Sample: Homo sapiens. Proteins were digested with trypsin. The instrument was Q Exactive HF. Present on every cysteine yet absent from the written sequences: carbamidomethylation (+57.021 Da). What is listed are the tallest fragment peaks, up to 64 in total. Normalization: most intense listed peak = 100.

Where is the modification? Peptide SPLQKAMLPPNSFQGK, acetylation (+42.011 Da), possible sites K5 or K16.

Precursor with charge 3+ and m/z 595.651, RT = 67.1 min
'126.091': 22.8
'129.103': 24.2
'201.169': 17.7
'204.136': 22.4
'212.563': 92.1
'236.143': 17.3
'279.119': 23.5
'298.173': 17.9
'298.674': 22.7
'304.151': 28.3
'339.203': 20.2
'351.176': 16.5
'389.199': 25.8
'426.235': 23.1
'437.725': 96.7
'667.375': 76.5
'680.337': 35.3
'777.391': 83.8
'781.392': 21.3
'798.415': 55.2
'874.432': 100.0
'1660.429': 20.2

Modification site K5, peptide SPLQK[+42.0106]AMLPPNSFQGK. A fit to y8 2+ at 437.725, b6 at 667.375 and y7 at 777.391 is obtained with K5 and not with K16.

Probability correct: 98%
What each peak is: 126.09 = immonium K(ac)-NH3 | 129.10 = y1-H2O | 204.14 = y2 | 298.17 = b3 | 298.67 = b5 2+ | 339.20 = internal-PLQ | 389.20 = y7 2+ | 426.24 = b4 | 437.73 = y8 2+ | 667.38 = b6 | 680.34 = y6 | 777.39 = y7 | 781.39 = b7-NH3 | 798.42 = b7